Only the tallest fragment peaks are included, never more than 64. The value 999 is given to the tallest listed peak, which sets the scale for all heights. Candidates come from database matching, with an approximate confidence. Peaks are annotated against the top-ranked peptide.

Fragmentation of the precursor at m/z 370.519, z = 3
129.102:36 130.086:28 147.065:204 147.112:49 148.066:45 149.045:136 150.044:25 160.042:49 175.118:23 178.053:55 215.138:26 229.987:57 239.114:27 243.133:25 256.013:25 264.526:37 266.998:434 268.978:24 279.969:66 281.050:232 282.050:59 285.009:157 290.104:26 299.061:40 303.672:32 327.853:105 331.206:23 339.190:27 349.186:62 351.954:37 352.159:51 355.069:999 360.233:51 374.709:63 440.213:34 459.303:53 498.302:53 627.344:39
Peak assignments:
| m/z | ion |
|---|---|
| 147.112 | y1 |
| 360.233 | y3 |
| 459.303 | y4 |
| 303.672 | y5^2 |
| 339.190 | y6^2 |
| 374.709 | y7^2 |
| 129.102 | y1-H2O |
| 130.086 | y1-NH3 |
| 440.213 | b5-CH4SO |
| 349.186 | parent-CH4SO^3 |
Candidate sequences:
- M(+15.99)DVAAM(+15.99)VGRK (prob. 90%)
Modifications: oxidation on M1 and oxidation on M6; Molecular formula: C44H80N14O15S2; Theoretical neutral mass: 1108.5369 Da; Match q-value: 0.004; Order not fixed by the main ion series: M1-V3, G8-R9

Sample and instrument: Metaproteomic analysis of biological traces recovered from historical garments to identify proteins from humans, microbes and other organisms. Thirteen textile samples were analysed. Experimental condition: material: biological traces on historical clothing; extract: SDS-PAGE single band, trypsin digest. Proteolytic enzyme: trypsin. What were the spectra measured on? Orbitrap Astral.